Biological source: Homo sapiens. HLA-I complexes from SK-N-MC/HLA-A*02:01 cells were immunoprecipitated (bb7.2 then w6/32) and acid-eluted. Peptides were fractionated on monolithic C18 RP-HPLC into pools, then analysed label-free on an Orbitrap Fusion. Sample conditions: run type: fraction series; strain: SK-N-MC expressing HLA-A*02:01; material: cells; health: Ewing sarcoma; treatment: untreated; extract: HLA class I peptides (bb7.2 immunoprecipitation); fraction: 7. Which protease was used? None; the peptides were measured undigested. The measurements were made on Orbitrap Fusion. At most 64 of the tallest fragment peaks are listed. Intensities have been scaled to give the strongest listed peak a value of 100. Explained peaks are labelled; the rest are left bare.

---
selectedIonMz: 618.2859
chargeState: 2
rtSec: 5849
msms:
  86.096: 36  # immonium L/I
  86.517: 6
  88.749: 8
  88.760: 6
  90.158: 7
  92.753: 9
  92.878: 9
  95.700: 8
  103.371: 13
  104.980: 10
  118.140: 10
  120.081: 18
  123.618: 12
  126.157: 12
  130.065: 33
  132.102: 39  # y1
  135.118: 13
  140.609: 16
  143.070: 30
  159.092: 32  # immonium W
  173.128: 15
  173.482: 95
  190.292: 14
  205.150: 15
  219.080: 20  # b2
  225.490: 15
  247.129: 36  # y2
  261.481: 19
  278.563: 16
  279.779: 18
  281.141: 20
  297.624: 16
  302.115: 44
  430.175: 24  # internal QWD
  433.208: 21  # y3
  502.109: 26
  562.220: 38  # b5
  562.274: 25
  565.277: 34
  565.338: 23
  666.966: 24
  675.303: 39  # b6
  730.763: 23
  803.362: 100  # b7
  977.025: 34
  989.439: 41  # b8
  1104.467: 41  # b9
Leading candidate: SMIDDLQWDI
ID confidence: almost certain
Alternatives: none close
Mods: none
Molecular formula: C54H82N12O19S
Calculated monoisotopic mass: 1234.5540 Da
Precursor error: +2.6 ppm
Intensity explained: 40%
Backbone bonds with an ion: 6 of 9
Protein: E3 ubiquitin-protein ligase BRE1A (RNF20, Q5VTR2)
Residues: 269-278
Species: Homo sapiens
Order taken from the database: S1-M2, I3-D5